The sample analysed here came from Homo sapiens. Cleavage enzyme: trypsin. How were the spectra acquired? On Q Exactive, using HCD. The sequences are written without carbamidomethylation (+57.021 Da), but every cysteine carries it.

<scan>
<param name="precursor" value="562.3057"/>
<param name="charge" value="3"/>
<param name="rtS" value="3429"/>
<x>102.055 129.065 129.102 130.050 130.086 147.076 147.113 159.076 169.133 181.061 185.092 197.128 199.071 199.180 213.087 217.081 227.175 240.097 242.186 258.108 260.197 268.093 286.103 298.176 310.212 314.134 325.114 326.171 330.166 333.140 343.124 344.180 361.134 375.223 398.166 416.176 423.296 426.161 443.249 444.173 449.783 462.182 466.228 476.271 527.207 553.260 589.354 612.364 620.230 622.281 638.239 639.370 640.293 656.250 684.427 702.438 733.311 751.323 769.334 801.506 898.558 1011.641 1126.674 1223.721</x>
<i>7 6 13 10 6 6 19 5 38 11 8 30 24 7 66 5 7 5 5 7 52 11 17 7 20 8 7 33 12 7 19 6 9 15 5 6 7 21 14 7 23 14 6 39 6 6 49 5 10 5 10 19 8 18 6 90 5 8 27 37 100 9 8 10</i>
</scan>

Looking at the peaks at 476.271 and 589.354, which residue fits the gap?
Delta = 113.083; match: leucine or isoleucine (L/I) (residue mass 113.084).

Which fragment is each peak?
147.11 (y1+ +K), 260.20 (y2+ +L), 375.22 (y3+ +D), 476.27 (y4+ +T), 589.35 (y5+ +L), 702.44 (y6+ +L), 801.51 (y7+ +V), 898.56 (y8+ +P), 449.78 (y8++), 1011.64 (y9+ +L), 1126.67 (y10+ +D), 1223.72 (y11+ +P), 612.36 (y11++), 130.05 (b1+ +(+42.01)-S), 217.08 (b2+ +S), 361.13 (b4+ +SG), 462.18 (b5+ +T), 129.10 (y1-H2O+), 130.09 (y1-NH3+), 242.19 (y2-H2O+), 684.43 (y6-H2O+), 199.07 (b2-H2O+), 286.10 (b3-H2O+), 343.12 (b4-H2O+), 444.17 (b5-H2O+), 656.25 (b7-H2O+), 769.33 (b8-H2O+), 102.06 (a1+), 333.14 (a4+), 159.08 (internal GT), 169.13 (internal PV-CO), 185.09 (internal PD-CO), 197.13 (internal PV), 199.18 (internal LL-CO), 213.09 (internal PD), 227.18 (internal LL), 310.21 (internal LPV), 314.13 (internal TPD), 326.17 (internal PDL), 330.17 (internal LTD), 423.30 (internal LPVL), 443.25 (internal LLTD), 639.37 (internal PVLLTD)

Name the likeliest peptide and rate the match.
{"(+42.01)-SSSGTPDLPVLLTDLK": "confident"}

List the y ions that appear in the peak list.
y1, y2, y3, y4, y5, y6, y7, y8, y9, y10 and y11.